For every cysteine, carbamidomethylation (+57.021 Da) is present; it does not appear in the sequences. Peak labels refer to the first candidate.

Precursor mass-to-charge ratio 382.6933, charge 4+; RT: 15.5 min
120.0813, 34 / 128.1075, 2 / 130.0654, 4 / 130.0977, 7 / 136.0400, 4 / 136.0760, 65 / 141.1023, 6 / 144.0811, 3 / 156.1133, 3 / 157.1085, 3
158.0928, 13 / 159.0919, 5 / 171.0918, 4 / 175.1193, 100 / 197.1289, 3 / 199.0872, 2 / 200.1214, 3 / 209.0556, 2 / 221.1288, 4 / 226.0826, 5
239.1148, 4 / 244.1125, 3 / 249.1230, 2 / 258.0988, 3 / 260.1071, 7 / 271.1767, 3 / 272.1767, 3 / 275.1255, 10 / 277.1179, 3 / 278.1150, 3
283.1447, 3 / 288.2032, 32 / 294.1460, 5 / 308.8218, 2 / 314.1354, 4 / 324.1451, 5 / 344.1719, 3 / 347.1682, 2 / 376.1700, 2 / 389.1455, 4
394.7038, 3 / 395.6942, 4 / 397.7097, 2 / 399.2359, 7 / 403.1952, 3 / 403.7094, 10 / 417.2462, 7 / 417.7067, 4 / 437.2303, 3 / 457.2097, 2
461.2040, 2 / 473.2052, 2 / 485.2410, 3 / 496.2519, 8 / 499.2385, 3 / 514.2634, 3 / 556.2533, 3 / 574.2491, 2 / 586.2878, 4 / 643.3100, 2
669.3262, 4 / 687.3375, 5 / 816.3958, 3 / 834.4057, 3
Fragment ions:
m/z 175.1193: y1+
m/z 288.2032: y2+
m/z 417.2462: y3+
m/z 687.3375: b5+
m/z 344.1719: b5++
m/z 834.4057: b6+
m/z 417.7067: b6++
m/z 499.2385: b7++
m/z 157.1085: y1-H2O+
m/z 158.0928: y1-NH3+
m/z 271.1767: y2-NH3+
m/z 399.2359: y3-H2O+
m/z 200.1214: y3-H2O++
m/z 514.2634: y4-NH3+
m/z 669.3262: b5-H2O+
m/z 816.3958: b6-H2O+
m/z 275.1255: int(HH)
m/z 278.1150: int(YN)
m/z 324.1451: int(WH)
m/z 461.2040: int(WHH)
m/z 120.0813: immonium F
m/z 136.0760: immonium Y
m/z 159.0919: immonium W
ID: (+26)-IWHHSFYNELR
Confidence in the match: fair
Not ruled out: n/a
Observed mass: 1526.744 Da

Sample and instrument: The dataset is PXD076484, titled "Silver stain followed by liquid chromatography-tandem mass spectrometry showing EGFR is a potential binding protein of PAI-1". Organism of origin: Homo sapiens. Recorded for this sample: strain: Panc-1; material: pancreatic ductal adenocarcinoma cells; treatment: pull-down with bait Flag-PAI-1; extract: anti-Flag immunoprecipitate. The digesting enzyme was trypsin. Spectra were acquired by HCD fragmentation; the instrument was Q Exactive Plus.